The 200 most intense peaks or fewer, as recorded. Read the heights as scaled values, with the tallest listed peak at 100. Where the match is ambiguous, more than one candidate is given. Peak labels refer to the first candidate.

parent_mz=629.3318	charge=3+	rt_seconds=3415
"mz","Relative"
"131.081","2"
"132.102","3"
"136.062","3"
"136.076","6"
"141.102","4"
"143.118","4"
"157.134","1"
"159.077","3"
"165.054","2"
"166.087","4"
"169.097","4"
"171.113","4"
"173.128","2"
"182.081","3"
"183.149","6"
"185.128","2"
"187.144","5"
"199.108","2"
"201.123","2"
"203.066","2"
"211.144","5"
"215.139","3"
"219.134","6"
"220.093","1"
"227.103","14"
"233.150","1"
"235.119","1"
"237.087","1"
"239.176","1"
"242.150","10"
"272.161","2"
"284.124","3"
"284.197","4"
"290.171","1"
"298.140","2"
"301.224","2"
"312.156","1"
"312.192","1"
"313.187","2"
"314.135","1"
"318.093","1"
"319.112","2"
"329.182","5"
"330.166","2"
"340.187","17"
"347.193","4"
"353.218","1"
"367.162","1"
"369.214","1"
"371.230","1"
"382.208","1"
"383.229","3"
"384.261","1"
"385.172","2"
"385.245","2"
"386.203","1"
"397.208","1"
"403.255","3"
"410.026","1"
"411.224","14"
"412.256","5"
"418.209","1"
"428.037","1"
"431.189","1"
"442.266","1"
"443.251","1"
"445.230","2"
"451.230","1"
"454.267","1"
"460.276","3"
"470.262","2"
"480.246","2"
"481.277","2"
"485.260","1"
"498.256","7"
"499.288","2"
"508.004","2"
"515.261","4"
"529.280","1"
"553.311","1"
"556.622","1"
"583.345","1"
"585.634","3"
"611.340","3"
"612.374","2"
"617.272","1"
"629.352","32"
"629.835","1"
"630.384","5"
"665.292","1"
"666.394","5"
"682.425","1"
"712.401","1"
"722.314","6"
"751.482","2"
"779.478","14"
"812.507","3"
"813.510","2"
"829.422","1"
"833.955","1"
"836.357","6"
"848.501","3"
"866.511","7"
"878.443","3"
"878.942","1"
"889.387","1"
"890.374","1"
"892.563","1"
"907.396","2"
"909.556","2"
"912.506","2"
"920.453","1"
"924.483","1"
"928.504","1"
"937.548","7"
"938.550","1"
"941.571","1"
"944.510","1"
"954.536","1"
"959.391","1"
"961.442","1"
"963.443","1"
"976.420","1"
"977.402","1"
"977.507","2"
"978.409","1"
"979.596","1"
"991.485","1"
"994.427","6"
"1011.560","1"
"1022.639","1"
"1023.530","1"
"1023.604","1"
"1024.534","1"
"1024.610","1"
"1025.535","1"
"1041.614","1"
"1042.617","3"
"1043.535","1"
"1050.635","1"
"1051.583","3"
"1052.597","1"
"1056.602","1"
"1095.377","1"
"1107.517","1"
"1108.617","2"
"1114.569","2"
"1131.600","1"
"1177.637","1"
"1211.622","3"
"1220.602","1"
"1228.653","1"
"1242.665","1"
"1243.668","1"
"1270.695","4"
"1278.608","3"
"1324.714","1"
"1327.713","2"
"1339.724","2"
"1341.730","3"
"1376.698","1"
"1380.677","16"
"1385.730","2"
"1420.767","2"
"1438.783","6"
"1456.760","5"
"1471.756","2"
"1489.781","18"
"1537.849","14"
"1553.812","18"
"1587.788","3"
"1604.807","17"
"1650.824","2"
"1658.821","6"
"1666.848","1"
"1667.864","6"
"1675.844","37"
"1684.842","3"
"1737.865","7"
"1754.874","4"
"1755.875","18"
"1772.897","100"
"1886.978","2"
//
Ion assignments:
220.093  y2+ +NS
665.292  y6+
722.314  y7+ +G
836.357  y8+ +N
907.396  y9+ +A
994.427  y10+ +S
1107.517  y11+ +I
1220.602  y12+ +I
1376.698  y13+ +R
1489.781  y14+ +L
1604.807  y15+ +D
1675.844  y16+ +A
1772.897  y17+ +P
211.144  b2+ +IP
397.208  b4+ +AD
666.394  b6+ +LR
779.478  b7+ +I
892.563  b8+ +I
979.596  b9+ +S
1050.635  b10+ +A
1324.714  b13+ +NGC
833.955  b16++ +KVD
203.066  y2-NH3+
318.093  y3-NH3+
889.387  y9-H2O+
890.374  y9-NH3+
976.420  y10-H2O+
977.402  y10-NH3+
1471.756  y14-H2O+
1587.788  y15-NH3+
1658.821  y16-NH3+
829.422  y16-H2O++
1754.874  y17-H2O+
1755.875  y17-NH3+
878.443  y17-NH3++
183.149  a2+
369.214  a4+
751.482  a7+
1022.639  a10+
131.081  int(SA-CO)
141.102  int(PA-CO)
159.077  int(SA)
169.097  int(PA)
173.128  int(IS-CO)
201.123  int(IS)
272.161  int(ISA)
284.124  int(PAD)
385.245  int(IISA)
386.203  int(ISAN)
553.311  int(PADLR)
878.942  y17-NH3++ isotope
978.409  y10-NH3+ isotope
Peptide call: IPADLRIISANGCKVDNS, 99%
Modified residues: none
Calculated monoisotopic mass: 1884.9727 Da
Error: +0.4 ppm
Matched intensity: 44%
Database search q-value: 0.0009
Species: Homo sapiens
Order not fixed by the main ion series: K14-D16, N17-S18

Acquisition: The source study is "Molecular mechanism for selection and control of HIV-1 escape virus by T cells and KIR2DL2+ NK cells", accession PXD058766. Species in the dataset: Homo sapiens and Human immunodeficiency virus 1. Conditions of this sample: strain: CD4.221-C*12:02; material: B lymphoblastoid cells; treatment: HIV-1 NL4-3 PolV472A infection; genotype: virus Pol V472A mutant; time: 3 days post infection; extract: HLA class I peptides (W6/32 immunoprecipitation); fraction: even fraction pool. Data were acquired on peptides that had not been treated with a protease. Instrument: Q Exactive HF.